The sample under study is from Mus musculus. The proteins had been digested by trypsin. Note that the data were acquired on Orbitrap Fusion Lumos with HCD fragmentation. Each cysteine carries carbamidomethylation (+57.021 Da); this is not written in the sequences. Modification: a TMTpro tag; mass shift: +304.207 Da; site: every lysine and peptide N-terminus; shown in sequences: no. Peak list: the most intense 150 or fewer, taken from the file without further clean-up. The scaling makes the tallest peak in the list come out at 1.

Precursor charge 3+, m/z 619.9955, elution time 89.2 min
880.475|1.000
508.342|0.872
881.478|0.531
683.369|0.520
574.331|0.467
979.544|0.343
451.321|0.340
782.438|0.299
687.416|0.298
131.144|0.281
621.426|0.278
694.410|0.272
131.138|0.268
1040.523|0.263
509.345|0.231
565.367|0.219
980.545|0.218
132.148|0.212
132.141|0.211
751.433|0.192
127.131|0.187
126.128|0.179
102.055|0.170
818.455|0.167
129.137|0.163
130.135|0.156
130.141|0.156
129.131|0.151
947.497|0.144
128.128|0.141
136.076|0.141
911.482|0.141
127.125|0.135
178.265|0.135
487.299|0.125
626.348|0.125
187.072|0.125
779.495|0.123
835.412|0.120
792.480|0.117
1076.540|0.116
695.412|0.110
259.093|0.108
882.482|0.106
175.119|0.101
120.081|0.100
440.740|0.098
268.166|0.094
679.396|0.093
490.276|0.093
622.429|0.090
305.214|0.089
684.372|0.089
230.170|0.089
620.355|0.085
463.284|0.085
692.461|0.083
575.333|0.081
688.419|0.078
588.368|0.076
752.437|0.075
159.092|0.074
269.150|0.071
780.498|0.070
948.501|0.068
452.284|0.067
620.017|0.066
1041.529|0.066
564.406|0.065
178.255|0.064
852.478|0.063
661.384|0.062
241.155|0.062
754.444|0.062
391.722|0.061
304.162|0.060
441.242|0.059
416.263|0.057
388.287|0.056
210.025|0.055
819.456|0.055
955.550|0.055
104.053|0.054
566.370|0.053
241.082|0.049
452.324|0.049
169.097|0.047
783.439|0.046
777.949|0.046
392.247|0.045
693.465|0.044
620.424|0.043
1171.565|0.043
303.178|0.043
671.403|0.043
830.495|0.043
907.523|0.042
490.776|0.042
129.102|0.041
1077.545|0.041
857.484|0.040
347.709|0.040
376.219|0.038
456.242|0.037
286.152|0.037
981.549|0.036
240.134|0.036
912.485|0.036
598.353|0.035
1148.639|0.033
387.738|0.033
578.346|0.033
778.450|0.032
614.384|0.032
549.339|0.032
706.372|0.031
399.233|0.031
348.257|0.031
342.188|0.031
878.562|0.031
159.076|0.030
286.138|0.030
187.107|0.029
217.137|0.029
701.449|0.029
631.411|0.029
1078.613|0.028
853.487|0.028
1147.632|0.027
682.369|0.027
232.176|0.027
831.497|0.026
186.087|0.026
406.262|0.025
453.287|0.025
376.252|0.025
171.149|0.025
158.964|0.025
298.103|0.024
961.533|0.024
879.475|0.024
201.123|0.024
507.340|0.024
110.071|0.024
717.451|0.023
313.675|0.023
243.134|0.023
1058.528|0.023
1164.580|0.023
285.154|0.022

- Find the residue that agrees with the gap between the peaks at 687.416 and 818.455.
  The peaks are 131.039 apart, matching methionine (M) with residue mass 131.040.

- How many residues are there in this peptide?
  Peptide length = 14 residues.

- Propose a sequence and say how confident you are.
  TGYGVEEMISALQR 99%

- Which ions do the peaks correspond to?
  683.37,b4
574.33,y5
782.44,b5
687.42,y6
131.14,tag reporter
131.14,tag reporter
1040.52,b7
132.15,tag reporter
132.14,tag reporter
127.13,tag reporter
126.13,tag reporter
102.06,E immonium
818.46,y7
129.14,tag reporter
130.14,tag reporter
130.14,tag reporter
129.13,tag reporter
947.50,y8
128.13,tag reporter
136.08,Y immonium
911.48,b6
127.13,tag reporter
487.30,y4
626.35,b3
1076.54,y9
175.12,y1
305.21,intact tag
684.37,b4 iso1
463.28,b2
575.33,y5 iso1
688.42,y6 iso1
948.50,y8 iso1
1041.53,b7 iso1
754.44,a5
416.26,y3
819.46,y7 iso1
104.05,M immonium
783.44,b5 iso1
1171.57,b8
303.18,y2
1077.55,y9 iso1
286.15,y2-NH3
912.49,b6 iso1
598.35,a3
399.23,y3-NH3
286.14,internal GVE
406.26,b1
1058.53,y9-H2O
Another precursor seems to contribute: FIEGEVVSALGK [z=3] - y1 451.32, y2 508.34, b2 565.37, y3 621.43, y4 692.46, b3 694.41, b4 751.43, y5 779.50, y6 878.56, b5 880.48, b6 979.54, b7 1078.61